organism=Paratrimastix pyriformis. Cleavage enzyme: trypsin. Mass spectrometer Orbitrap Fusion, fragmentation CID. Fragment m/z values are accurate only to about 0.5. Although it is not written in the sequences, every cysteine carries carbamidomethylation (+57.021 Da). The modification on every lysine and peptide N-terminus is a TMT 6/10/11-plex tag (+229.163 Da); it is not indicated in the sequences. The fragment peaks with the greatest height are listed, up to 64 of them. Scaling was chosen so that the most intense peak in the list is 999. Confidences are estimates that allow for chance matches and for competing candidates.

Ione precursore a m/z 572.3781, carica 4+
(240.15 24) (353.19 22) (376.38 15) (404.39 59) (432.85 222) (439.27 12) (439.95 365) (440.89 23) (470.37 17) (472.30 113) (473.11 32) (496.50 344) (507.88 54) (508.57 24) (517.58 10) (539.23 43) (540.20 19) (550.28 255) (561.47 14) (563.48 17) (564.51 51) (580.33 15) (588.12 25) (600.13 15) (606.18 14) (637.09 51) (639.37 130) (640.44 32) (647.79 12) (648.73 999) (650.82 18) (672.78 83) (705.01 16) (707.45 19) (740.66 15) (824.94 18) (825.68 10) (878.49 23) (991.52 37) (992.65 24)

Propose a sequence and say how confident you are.
AAPAVPAALPALAPIKK, 99%

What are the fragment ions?
ion	m/z
y4^2	472.30
y5^2	507.88
y6^2	564.51
y8^2	648.73
y8^3	432.85
y12^3	550.28
b5	639.37
b8	878.49
b8^2	439.95
b9	991.52
b9^2	496.50
b12^2	637.09
b13^2	672.78
b5 M+1	640.44
b9 M+1	992.65

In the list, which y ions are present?
y4, y5, y6, y8 and y12.

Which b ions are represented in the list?
b5, b8, b9, b12 and b13.